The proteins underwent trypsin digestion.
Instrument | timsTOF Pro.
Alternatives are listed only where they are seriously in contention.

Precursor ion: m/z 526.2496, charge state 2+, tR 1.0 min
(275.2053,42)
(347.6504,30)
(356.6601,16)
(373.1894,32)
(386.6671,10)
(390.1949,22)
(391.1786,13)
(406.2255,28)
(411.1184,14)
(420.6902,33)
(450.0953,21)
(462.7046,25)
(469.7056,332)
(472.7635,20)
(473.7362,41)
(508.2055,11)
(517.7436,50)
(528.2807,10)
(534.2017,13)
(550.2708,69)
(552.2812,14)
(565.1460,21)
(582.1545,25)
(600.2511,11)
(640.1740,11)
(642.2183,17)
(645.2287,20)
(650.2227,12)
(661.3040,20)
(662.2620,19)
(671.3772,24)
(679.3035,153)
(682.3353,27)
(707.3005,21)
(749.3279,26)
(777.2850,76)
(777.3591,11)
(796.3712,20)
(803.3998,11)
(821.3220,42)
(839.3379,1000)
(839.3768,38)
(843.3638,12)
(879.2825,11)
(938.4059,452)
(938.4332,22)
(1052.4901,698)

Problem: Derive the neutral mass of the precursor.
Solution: Neutral mass = 2 × (m/z − 1.00728) = 1050.485 Da.

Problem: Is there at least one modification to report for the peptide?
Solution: Yes. To report: carbamidomethylation on C3 and carbamidomethylation on C5.

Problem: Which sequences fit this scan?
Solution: IVC[+57.0215]EC[+57.0215]DKK - 0.99

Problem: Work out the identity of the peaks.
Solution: y6 (839.34), y7 (938.41), y7^2 (469.71), y5 (679.30), b6 (777.29), y4 (550.27), y2 (275.21), y6-H2O (821.32), b3 (373.19), y5-H2O (661.30), b5 (662.26)

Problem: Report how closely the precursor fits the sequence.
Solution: Since the calculated m/z is 526.2492, the error works out to +0.8 ppm.

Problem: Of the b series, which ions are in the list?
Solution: b3, b5 and b6.